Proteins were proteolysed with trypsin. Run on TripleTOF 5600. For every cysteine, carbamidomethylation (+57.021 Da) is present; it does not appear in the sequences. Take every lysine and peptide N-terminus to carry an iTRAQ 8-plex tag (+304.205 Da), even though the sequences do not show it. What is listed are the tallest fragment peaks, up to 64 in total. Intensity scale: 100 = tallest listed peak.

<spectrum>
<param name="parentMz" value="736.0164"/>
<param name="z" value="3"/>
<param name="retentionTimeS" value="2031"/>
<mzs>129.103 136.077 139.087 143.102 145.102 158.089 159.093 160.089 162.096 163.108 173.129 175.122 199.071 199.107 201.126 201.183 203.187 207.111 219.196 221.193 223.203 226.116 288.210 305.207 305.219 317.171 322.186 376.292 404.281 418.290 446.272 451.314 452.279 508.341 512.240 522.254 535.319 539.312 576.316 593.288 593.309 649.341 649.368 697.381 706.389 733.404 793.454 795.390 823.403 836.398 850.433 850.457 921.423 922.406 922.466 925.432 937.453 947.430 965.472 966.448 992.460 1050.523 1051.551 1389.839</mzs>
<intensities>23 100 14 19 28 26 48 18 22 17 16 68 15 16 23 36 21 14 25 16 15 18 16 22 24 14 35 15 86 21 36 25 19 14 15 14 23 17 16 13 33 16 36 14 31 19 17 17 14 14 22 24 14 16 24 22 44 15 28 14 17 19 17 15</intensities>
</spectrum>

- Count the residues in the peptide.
  Residue count: 17.

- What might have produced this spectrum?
  VMNM(ox)EESTNGSLAAEFR
Confidence in the match: very high, 99%

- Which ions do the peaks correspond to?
  404.281 b1, 175.122 y1, 649.368 b3, 322.186 y2, 593.309 y5, 706.389 y6, 158.089 y1-NH3, 535.319 b2, 925.432 b5, 850.433 y8, 226.116 y3 2+, 376.292 a1